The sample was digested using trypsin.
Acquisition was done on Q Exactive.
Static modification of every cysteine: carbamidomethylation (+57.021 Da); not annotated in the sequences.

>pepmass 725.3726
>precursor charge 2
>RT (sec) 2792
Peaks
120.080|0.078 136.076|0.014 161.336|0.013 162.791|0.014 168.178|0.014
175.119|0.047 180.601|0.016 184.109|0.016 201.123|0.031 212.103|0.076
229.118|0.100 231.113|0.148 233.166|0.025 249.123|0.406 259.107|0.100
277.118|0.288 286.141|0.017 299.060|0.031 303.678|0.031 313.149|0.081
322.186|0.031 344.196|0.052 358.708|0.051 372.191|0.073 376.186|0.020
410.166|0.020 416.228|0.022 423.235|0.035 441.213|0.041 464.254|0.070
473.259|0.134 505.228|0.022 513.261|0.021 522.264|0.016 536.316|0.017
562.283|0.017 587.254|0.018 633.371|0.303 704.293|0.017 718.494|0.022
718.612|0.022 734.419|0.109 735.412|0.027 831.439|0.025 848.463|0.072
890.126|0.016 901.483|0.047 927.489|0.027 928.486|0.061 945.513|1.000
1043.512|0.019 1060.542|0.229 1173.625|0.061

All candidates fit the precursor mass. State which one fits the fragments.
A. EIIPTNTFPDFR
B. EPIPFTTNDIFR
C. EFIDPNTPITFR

It's C: EFIDPNTPITFR. Counting the matched b and y ions gives 2 for A, 2 for B and 13 for C.

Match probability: 99%
Peak annotations: y_8 945.513, a_2 249.123, y_5 633.371, b_2 277.118, y_9 1060.542, y_8^2+ 473.259, y_6 734.419, internal ID 229.118, b_2-H2O 259.107, internal PNT 313.149, imm(F) 120.080, internal PN 212.103, b_3-H2O 372.191, y_7 848.463, y_8-H2O^2+ 464.254, y_8-NH3 928.486, y_10 1173.625, y_6-H2O^2+ 358.708, y_1 175.119, y_3 423.235, internal ID-CO 201.123, y_2 322.186, y_7-NH3 831.439, b_4 505.228, internal FID 376.186, y_9-NH3 1043.512, y_4 536.316, y_9-NH3^2+ 522.264, internal PN-CO 184.109